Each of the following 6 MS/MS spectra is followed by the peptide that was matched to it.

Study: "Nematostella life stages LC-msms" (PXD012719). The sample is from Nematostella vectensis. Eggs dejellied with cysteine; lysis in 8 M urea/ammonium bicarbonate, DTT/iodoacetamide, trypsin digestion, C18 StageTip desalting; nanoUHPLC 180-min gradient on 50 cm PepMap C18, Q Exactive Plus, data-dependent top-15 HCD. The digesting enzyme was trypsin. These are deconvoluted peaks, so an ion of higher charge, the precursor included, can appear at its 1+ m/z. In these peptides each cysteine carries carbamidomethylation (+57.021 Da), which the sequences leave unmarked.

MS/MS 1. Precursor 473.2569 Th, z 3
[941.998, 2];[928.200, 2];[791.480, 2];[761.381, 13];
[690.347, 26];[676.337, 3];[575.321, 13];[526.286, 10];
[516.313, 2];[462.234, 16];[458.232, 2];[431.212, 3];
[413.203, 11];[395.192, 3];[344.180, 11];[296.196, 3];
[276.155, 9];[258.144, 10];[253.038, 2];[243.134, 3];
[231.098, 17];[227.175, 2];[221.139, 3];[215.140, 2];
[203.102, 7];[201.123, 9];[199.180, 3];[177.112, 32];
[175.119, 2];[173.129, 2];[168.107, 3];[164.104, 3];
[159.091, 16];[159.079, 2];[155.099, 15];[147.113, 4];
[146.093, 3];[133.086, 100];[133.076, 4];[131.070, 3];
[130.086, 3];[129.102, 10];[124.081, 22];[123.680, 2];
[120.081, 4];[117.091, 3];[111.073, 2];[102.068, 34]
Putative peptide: TELISLADLWEK [high, 95%]
Matched peaks: 147.113 (y1 +K) | 276.155 (y2 +E) | 462.234 (y3 +W) | 575.321 (y4 +L) | 690.347 (y5 +D) | 761.381 (y6 +A) | 231.098 (b2 +TE) | 344.180 (b3 +L) | 129.102 (y1-H2O) | 130.086 (y1-NH3) | 258.144 (y2-H2O) | 526.286 (b5-H2O) | 203.102 (a2) | 159.091 (W immonium)

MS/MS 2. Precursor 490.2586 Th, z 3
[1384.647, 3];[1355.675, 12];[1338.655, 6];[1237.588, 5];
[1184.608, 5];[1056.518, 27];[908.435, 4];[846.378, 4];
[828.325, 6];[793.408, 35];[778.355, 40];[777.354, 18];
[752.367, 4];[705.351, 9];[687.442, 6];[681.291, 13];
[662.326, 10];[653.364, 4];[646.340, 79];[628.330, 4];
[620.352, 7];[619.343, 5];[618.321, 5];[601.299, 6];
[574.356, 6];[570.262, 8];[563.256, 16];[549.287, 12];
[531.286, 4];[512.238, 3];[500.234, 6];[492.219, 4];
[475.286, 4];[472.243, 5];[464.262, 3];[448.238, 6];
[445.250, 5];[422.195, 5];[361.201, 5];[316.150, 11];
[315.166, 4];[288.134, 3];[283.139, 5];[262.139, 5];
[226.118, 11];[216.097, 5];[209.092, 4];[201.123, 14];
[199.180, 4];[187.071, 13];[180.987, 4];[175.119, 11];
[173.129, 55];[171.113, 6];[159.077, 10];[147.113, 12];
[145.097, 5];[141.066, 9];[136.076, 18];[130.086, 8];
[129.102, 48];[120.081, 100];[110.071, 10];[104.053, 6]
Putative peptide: IGNKPLNMYQYK [high, 90%]
Matched peaks: 147.113 (y1 +K) | 601.299 (y4 +YQY) | 846.378 (y6 +NM) | 1056.518 (y8 +PL) | 1184.608 (y9 +K) | 1355.675 (y11 +GN) | 171.113 (b2 +IG) | 129.102 (y1-H2O) | 130.086 (y1-NH3) | 1338.655 (y11-NH3) | 104.053 (M immonium) | 136.076 (Y immonium)

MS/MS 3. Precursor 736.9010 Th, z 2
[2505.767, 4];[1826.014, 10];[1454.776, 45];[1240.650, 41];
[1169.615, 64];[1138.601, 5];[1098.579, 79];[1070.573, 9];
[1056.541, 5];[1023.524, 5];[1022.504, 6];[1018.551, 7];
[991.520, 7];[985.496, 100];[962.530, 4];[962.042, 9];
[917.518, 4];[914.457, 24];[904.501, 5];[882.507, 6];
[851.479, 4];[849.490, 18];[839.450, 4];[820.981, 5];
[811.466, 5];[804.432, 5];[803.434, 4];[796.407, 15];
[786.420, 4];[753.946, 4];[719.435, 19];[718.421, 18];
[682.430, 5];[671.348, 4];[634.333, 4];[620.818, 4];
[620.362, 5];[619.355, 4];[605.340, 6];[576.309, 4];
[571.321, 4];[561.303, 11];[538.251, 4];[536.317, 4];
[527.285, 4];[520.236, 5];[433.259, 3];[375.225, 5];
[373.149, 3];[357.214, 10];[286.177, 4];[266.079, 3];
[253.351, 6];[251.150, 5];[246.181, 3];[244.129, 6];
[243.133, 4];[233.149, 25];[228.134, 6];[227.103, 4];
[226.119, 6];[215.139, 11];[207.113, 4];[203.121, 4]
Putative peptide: ERLSGEIEAIAATL [high, 90%]
Matched peaks: 233.149 (y2 +TL) | 375.225 (y4 +AA) | 914.457 (b8) | 985.496 (b9 +A) | 1098.579 (b10 +I) | 1169.615 (b11 +A) | 1240.650 (b12 +A) | 671.348 (b13(2+) +T) | 215.139 (y2-H2O) | 286.177 (y3-H2O) | 357.214 (y4-H2O) | 576.309 (b11-H2O(2+)) | 226.119 (int. AAT-H2O) | 243.133 (int. EI) | 244.129 (int. AAT)

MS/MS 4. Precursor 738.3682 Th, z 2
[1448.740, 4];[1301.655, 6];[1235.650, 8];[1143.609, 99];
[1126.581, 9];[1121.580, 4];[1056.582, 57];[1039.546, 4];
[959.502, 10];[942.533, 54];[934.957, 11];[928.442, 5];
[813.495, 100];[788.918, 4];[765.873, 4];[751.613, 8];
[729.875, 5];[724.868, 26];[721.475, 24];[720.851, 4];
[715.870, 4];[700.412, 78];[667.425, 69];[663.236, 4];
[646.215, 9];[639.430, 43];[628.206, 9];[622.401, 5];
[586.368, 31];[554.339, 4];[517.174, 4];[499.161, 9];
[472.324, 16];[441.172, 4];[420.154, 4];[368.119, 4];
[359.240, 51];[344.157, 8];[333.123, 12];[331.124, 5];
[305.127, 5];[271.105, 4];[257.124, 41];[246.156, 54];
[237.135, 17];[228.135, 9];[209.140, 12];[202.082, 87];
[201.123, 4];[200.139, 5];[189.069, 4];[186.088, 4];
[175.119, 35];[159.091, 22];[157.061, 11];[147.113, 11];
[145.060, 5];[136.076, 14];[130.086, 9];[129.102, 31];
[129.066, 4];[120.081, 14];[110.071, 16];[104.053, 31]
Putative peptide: SGGMSNELNNIIAR [very high, 99%]
Matched peaks: 175.119 (y1 +R) | 246.156 (y2 +A) | 359.240 (y3 +I) | 472.324 (y4 +I) | 586.368 (y5 +N) | 700.412 (y6 +N) | 813.495 (y7 +L) | 942.533 (y8 +E) | 1056.582 (y9 +N) | 1143.609 (y10 +S) | 145.060 (b2 +SG) | 202.082 (b3 +G) | 333.123 (b4 +M) | 420.154 (b5 +S) | 663.236 (b7 +NE) | 1039.546 (y9-NH3) | 1126.581 (y10-NH3) | 517.174 (b6-NH3) | 646.215 (b7-NH3) | 305.127 (a4) | 189.069 (int. GM) | 200.139 (int. LN-CO) | 228.135 (int. LN) | 331.124 (int. SNE) | 104.053 (M immonium)

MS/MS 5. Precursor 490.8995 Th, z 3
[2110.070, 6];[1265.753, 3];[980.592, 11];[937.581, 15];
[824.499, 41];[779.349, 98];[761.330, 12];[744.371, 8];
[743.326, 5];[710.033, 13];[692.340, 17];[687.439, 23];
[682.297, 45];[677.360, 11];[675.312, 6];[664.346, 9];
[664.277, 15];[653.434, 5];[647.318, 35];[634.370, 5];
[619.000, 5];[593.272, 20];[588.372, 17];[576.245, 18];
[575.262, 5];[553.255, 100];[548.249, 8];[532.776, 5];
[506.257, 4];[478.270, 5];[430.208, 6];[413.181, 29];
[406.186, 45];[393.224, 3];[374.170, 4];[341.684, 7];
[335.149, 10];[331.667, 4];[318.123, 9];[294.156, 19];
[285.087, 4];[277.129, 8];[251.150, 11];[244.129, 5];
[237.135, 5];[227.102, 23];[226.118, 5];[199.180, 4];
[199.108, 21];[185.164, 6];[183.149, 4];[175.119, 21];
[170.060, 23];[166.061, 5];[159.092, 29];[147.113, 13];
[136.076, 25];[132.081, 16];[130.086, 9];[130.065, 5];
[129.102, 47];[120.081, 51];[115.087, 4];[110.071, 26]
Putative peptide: WDKYVPEFACR [very high, 99%]
Matched peaks: 175.119 (y1 +R) | 335.149 (y2 +C) | 406.186 (y3 +A) | 553.255 (y4 +F) | 277.129 (y4(2+)) | 682.297 (y5 +E) | 779.349 (y6 +P) | 430.208 (b3 +WDK) | 593.272 (b4 +Y) | 692.340 (b5 +V) | 318.123 (y2-NH3) | 413.181 (b3-NH3) | 575.262 (b4-H2O) | 576.245 (b4-NH3) | 675.312 (b5-NH3) | 664.346 (a5) | 199.108 (int. PE-CO) | 227.102 (int. PE) | 244.129 (int. DK) | 374.170 (int. PEF) | 506.257 (int. DKYV) | 120.081 (F immonium) | 136.076 (Y immonium) | 159.092 (W immonium)

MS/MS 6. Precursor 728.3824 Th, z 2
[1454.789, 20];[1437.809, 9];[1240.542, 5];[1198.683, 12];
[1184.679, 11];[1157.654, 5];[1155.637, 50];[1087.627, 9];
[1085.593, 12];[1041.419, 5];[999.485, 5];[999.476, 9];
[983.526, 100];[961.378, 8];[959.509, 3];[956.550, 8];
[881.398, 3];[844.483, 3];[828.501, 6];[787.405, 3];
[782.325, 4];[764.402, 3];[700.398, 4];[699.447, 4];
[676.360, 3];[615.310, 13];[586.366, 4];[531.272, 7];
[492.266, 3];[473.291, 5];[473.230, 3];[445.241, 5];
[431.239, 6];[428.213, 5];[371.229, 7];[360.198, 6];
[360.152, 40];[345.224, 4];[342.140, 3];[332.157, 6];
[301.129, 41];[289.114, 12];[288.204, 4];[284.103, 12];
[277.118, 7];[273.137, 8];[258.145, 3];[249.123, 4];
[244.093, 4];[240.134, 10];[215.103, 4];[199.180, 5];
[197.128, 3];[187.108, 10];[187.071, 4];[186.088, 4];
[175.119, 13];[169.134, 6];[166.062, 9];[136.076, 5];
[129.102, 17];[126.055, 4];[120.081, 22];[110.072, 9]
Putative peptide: SSNAIPVQLDAQGR [high, 85%]
Matched peaks: 175.119 (y1 +R) | 360.198 (y3 +QG) | 431.239 (y4 +A) | 787.405 (y7 +QLD) | 983.526 (y9 +PV) | 492.266 (y9(2+)) | 289.114 (b3 +SSN) | 360.152 (b4 +A) | 473.230 (b5 +I) | 342.140 (b4-H2O) | 332.157 (a4) | 445.241 (a5) | 428.213 (int. QLDA)